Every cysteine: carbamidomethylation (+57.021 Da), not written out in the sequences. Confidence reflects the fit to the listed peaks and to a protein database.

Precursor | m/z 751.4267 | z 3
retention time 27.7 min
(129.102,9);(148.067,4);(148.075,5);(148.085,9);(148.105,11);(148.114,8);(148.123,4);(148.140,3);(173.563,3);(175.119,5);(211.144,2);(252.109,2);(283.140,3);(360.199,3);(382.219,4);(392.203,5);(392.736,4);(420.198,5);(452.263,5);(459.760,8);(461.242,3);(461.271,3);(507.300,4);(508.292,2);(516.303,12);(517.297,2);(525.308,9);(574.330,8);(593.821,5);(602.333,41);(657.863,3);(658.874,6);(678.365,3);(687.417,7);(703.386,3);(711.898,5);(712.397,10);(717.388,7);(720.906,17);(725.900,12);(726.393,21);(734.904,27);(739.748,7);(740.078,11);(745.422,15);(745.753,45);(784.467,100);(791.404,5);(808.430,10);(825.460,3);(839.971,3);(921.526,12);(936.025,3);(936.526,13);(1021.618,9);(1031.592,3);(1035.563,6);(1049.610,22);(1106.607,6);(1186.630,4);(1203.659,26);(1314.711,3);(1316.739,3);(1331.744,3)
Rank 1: QPRPVTEKLPANHPLLTGQR [99%]
PTMs: none
Backbone bonds with an ion: 13 of 19
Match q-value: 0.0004
Precursor neutral mass: 2251.258 Da
Explained peaks: 175.119 = y1 | 360.199 = y3 | 461.242 = y4 | 574.330 = y5 | 687.417 = y6 | 784.467 = y7 | 392.736 = y7^2+ | 921.526 = y8 | 461.271 = y8^2+ | 1035.563 = y9 | 1106.607 = y10 | 1203.659 = y11 | 602.333 = y11^2+ | 1316.739 = y12 | 658.874 = y12^2+ | 936.025 = y17^2+ | 382.219 = b3 | 808.430 = b7 | 936.526 = b8 | 1049.610 = b9 | 525.308 = b9^2+ | 1331.744 = b12 | 734.904 = b13^2+ | 839.971 = b15^2+ | 452.263 = y8-H2O^2+ | 1186.630 = y11-NH3 | 593.821 = y11-NH3^2+ | 791.404 = b7-NH3 | 459.760 = b8-H2O^2+ | 1031.592 = b9-H2O | 516.303 = b9-H2O^2+ | 1314.711 = b12-NH3 | 657.863 = b12-NH3^2+ | 725.900 = b13-H2O^2+ | 726.393 = b13-NH3^2+ | 1021.618 = a9 | 745.422 = parent-H2O^3+ | 745.753 = parent-NH3^3+ | 211.144 = internal LP | 252.109 = internal NH | 283.140 = internal PAN | 420.198 = internal PANH

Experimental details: Cleaved with trypsin. Acquisition was done on Orbitrap Fusion.